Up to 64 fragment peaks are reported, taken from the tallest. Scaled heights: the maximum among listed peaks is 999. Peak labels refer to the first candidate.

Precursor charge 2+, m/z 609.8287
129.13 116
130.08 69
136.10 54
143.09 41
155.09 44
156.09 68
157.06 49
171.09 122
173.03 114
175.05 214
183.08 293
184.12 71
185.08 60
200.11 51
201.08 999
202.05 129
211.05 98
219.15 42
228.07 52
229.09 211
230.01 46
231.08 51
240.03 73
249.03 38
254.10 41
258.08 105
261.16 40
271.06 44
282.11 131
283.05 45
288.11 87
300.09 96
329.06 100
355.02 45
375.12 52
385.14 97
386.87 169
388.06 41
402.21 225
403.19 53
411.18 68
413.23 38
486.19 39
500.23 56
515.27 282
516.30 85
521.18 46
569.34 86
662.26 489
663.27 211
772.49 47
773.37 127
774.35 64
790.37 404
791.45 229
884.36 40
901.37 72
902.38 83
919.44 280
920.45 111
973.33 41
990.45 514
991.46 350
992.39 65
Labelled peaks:
  143.09 a1
  175.05 y1
  282.11 b2-NH3
  288.11 y2
  385.14 y3-H2O
  411.18 b3-NH3
  773.37 y6-H2O
  902.38 y7-H2O
Possible peptides:
* K[Acetyl]KEQM[Oxidation]IDLR | 65%
* KK[Acetyl]EQM[Oxidation]IDLR | 25%
* [Acetyl]-KKEQM[Oxidation]IDLR | 5%
Too few site-determining ions to place the modification firmly.
Protein match: U3 small nucleolar RNA-associated protein 14 homolog B (Utp14b, Q6EJB6)
Residues: 538-546
Taxon: Mus musculus

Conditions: The sample was sourced from Mus musculus. Sample conditions: strain: iRin37-WT (rat insulinoma cell line); material: cells, immunoprecipitated Cx37 gel band; genotype: doxycycline-inducible wild type Cx37; time: 24 h doxycycline induction; extract: Cx37 immunoprecipitation, in-gel trypsin digest. Instrument of acquisition: Orbitrap Fusion Lumos. Fragment tolerance: 0.5 m/z.